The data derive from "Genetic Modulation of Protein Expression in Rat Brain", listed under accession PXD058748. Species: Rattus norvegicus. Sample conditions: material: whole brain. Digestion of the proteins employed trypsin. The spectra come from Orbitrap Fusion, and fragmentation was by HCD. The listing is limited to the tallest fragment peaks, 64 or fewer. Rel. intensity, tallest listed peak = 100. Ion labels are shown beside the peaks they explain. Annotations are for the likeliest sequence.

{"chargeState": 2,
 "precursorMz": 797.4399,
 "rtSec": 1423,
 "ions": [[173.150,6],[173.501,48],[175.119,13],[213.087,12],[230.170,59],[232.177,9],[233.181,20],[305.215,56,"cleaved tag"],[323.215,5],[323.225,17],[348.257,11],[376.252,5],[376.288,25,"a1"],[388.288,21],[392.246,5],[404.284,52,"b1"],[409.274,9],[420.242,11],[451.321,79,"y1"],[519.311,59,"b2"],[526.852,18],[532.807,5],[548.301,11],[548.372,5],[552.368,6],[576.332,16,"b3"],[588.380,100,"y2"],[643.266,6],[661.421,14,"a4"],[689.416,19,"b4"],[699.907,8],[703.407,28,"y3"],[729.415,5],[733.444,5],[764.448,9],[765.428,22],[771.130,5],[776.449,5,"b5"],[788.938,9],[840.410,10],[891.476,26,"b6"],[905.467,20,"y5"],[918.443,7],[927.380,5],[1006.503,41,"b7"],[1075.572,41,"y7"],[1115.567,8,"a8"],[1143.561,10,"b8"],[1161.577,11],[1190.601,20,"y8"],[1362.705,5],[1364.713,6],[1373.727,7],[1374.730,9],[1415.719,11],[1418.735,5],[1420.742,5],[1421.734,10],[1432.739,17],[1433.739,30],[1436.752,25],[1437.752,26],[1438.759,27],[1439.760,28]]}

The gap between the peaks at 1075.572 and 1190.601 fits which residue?
Between the peaks lies a gap of 115.029, matching aspartate (D), for which the residue mass is 115.027.

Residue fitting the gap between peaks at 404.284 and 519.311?
Gap 115.027: aspartate (D), residue mass 115.027.

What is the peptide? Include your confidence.
(+304.21)-VDGLSDDHK(+304.21)
Probability: 0.99

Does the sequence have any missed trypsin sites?
Zero missed sites.